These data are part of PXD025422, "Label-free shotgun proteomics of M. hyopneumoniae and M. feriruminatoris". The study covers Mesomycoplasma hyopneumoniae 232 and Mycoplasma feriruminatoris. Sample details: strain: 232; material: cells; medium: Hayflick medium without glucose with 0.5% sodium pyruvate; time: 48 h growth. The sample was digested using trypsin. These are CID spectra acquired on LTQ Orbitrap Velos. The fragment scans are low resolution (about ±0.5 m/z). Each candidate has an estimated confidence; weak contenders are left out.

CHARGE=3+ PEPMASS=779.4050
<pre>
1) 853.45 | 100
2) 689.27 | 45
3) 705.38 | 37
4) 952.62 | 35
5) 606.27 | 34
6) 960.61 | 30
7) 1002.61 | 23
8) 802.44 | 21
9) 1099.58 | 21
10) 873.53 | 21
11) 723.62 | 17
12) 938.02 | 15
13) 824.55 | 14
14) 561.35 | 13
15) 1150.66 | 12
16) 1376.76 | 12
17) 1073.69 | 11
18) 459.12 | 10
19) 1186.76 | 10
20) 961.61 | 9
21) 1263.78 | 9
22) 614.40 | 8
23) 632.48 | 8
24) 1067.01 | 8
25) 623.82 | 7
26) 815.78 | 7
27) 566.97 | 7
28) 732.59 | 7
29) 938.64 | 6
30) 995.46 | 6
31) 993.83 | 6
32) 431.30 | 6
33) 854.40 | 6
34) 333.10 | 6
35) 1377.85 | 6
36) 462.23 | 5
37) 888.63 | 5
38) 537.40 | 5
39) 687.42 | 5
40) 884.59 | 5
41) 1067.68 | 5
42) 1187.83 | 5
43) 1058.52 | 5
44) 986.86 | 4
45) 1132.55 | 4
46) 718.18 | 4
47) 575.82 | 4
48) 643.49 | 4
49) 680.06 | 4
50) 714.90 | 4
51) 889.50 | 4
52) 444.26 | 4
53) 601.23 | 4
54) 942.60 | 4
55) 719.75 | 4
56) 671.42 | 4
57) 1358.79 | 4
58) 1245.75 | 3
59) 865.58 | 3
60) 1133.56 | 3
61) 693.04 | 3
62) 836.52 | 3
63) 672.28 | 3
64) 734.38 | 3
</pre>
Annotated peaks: 960.61 y9, 1002.61 b19 2+, 802.44 y7, 873.53 y8, 723.62 b14-H2O 2+, 938.02 b18 2+, 824.55 y15 2+ or b16 2+, 561.35 y5, 1150.66 b11, 1376.76 b13, 1073.69 y10, 1186.76 y11, 961.61 y9 iso1, 1263.78 b12, 632.48 b12 2+, 566.97 b11-H2O 2+, 732.59 b14 2+, 333.10 y3, 1377.85 b13 iso1, 462.23 y4, 888.63 b17 2+, 537.40 y10 2+, 1187.83 y11 iso1, 1132.55 b11-H2O, 575.82 b11 2+, 643.49 y12 2+, 444.26 y4-H2O, 942.60 y9-H2O, 1358.79 b13-H2O, 1245.75 b12-H2O, 836.52 b8
Sequence: GSTTQDVFNTVLISALQVEEGK [almost certain]
Formula: C101H166N26O37 | Calculated monoisotopic mass: 2335.1907 Da | Matched intensity: 42% | Measured neutral mass: 2335.193 Da | Order not shown by the fragments: G1-F8, N9-T10, L16-Q17, E20-K22